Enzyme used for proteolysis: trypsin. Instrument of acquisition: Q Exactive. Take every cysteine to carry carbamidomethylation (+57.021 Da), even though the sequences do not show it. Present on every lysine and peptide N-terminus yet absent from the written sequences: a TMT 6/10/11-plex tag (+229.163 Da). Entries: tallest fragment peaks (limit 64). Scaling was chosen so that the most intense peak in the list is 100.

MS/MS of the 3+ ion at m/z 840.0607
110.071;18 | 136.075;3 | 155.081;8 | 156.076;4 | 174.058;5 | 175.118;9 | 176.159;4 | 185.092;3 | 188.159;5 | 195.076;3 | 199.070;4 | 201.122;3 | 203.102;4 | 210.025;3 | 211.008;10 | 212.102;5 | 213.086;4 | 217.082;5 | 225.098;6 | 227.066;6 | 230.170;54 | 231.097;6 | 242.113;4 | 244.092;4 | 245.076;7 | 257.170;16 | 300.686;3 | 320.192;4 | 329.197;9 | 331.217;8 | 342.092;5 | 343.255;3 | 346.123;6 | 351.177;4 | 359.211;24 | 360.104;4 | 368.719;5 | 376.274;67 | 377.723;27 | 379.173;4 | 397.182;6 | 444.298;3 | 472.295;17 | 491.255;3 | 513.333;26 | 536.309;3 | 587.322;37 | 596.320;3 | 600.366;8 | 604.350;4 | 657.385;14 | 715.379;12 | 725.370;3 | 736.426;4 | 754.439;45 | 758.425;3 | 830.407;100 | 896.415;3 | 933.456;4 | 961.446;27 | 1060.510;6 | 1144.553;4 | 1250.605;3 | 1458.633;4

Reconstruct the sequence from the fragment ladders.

For precursor m/z 840.0607 and charge 3+: neutral mass 2517.160 Da.

Series: y; read from: C-terminus; start: water plus a proton (19.018):
y1 376.274: +357.256 = K(+229.16)
y2 513.333: +137.059 = H
y3 600.366: +87.033 = S
y4 657.385: +57.019 = G
y5 754.439: +97.054 = P
From: last y ion; to: whole peptide (MH+); difference: 1763.73 = a gap that this step does not resolve

From a start of one proton (1.007), the b ions read from the N-terminal end:
b1 359.211: +358.204 = E with the terminal +229.16
b2 472.295: +113.084 = L/I
b3 587.322: +115.027 = D
b4 715.379: +128.057 = Q
b5 830.407: +115.028 = D
b6 961.446: +131.039 = M
b7 1060.510: +99.064 = V

The complement of y 754.439 lies 704.23 from b 1060.510: a gap that this step does not resolve

Combined: ELDQDMV{704.23}PGSHK. These steps give only the mass of each gap. Mass does not tell L from I, so L stands for either.

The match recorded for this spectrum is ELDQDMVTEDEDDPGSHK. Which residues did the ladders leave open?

TEDEDD weighs 704.214, for the gap of 704.23.
Total: 2517.158 Da calculated, 2517.160 Da from the precursor.

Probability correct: 99%
Peaks accounted for: immonium H at 110.071, int PG at 155.081, int DP-CO at 185.092, int VT at 201.122, int TE-CO at 203.102, int DP at 213.086, int ED-CO at 217.082, int SH at 225.098, int ED-H2O at 227.066, intact tag at 230.170, int TE at 231.097, int PGS at 242.113, int DQ at 244.092, int ED at 245.076, y2(2+) at 257.170, y3(2+) at 300.686, y4-H2O(2+) at 320.192, y4(2+) at 329.197, a1 at 331.217, int DED-H2O at 342.092, int TED at 346.123, b1 at 359.211, int DED at 360.104, y5-H2O(2+) at 368.719, y1 at 376.274, y5(2+) at 377.723, int PGSH at 379.173, a2 at 444.298, b2 at 472.295, y2 at 513.333, b3 at 587.322, y3 at 600.366, y4 at 657.385, b4 at 715.379, y5-H2O at 736.426, y5 at 754.439, b5 at 830.407, a6 at 933.456, b6 at 961.446, b7 at 1060.510